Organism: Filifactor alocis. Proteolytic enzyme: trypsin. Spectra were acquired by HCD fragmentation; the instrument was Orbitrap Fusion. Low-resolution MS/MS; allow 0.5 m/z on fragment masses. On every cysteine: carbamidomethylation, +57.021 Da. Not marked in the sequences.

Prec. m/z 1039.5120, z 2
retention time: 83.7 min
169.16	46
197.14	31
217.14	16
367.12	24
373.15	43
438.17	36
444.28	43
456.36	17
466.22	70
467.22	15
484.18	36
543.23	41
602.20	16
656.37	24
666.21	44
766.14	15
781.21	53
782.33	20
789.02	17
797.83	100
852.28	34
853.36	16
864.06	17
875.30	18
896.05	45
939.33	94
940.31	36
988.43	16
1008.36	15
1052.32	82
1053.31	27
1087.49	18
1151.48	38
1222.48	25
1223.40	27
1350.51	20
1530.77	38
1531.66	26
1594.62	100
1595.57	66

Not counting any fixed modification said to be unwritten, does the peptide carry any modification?
Yes, the peptide carries oxidation on M18.

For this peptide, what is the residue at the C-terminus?
Lysine, written K.

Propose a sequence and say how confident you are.
EGTPVPFQAVLSADSADM(ox)VK
Confidence: firm, 99%

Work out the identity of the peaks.
367.12 [b4-H2O], 466.22 [b5-H2O], 467.22 [b5-H2O 13C], 484.18 [b5], 666.21 [y6], 781.21 [y7], 782.33 [y7 13C], 789.02 [y15-H2O^2], 797.83 [y15^2], 852.28 [y8], 853.36 [y8 13C], 896.05 [y17^2], 939.33 [y9], 940.31 [y9 13C], 1008.36 [b10-H2O], 1052.32 [y10], 1053.31 [y10 13C], 1151.48 [y11], 1222.48 [y12], 1350.51 [y13], 1594.62 [y15], 1595.57 [y15 13C]